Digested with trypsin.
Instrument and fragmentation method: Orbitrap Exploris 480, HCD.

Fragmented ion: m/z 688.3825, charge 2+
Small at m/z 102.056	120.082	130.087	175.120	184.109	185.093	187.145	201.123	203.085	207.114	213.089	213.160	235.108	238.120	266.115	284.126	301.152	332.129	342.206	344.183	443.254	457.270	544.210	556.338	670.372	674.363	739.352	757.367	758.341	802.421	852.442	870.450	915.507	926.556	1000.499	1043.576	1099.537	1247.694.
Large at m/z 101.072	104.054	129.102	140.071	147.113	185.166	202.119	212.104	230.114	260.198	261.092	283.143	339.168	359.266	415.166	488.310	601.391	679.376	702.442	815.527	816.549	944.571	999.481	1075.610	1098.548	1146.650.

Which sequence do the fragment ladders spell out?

From precursor m/z 688.3825 and charge 2+, the neutral mass comes to 1374.750 Da.

y fragments, read from the C-terminus, starting with one water and one proton (19.018):
y1 147.113: +128.095 = K
y2 260.198: +113.085 = L/I
y3 359.266: +99.068 = V
y4 488.310: +129.044 = E
y5 601.391: +113.081 = L/I
y6 702.442: +101.051 = T
y7 815.527: +113.085 = L/I
y8 944.571: +129.044 = E
y9 1075.610: +131.039 = M
y10 1146.650: +71.040 = A
y11 1247.694: +101.044 = T
Going from the last y ion to the whole peptide (MH+): 128.06 = Q

b ions, from the N-terminus, starting at a proton (1.007):
b2 230.114: +229.107 = a mass that would fit Q + T
b3 301.152: +71.038 = A

Peptide match QTAMELTIEVLK; calc. mass 1374.743 Da. The masses do not tell L from I, so that choice is not read from the ladders.

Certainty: 99%
Fragment annotation:
101.072: a1
102.056: immonium E
104.054: immonium M
129.102: y1-H2O
130.087: y1-NH3
147.113: y1
185.166: internal-VL-CO
202.119: a2
203.085: internal-AM
212.104: b2-H2O
213.089: b2-NH3
213.160: internal-VL
230.114: b2
260.198: y2
261.092: internal-ME
283.143: b3-H2O
284.126: b3-NH3
301.152: b3
332.129: internal-AME
342.206: internal-IEV
344.183: internal-ELT
359.266: y3
415.166: b4-NH3
443.254: internal-TIEV
457.270: internal-ELTI
488.310: y4
544.210: b5-NH3
601.391: y5
679.376: p-H2O++
702.442: y6
758.341: b7-NH3
815.527: y7
870.450: b8-H2O
926.556: y8-H2O
944.571: y8
999.481: b9-H2O
1075.610: y9
1098.548: b10-H2O
1099.537: b10-NH3
1146.650: y10
1247.694: y11